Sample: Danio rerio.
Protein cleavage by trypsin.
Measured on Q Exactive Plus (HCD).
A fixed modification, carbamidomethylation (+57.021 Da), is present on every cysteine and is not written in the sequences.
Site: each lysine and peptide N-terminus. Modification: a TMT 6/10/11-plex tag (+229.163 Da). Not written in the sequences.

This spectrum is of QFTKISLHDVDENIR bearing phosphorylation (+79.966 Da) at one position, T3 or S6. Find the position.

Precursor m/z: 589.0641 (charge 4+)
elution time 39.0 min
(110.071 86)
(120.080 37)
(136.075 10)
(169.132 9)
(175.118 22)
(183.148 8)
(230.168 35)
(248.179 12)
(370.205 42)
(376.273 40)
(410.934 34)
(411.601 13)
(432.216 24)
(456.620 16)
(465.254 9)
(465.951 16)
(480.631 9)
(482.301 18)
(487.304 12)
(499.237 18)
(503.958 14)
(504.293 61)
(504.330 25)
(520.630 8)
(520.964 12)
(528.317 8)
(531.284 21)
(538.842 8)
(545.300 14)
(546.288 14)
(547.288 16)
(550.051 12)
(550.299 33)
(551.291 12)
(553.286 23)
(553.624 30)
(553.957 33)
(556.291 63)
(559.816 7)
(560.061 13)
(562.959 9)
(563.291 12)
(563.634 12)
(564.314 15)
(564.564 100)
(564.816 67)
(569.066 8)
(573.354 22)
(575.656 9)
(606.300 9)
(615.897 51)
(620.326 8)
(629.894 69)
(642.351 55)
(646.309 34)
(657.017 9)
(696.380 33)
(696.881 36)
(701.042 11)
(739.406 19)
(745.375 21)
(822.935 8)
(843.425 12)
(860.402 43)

The residue carrying it is S6: QFTKIS[Phospho]LHDVDENIR. The signal assigned to b4++ at 482.301 and b5++ at 538.842 is compatible with S6 and not with T3.

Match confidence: 0.98
Fragment annotation:
175.118: y1+
531.284: y4+
646.309: y5+
745.375: y6+
860.402: y7+
499.237: y8++
482.301: b4++
538.842: b5++
573.354: b6-H3PO4++
629.894: b7-H3PO4++
564.564: prec-H3PO4++++
110.071: H immonium
120.080: F immonium
230.168: cleaved tag
564.816: prec-H3PO4++++ iso1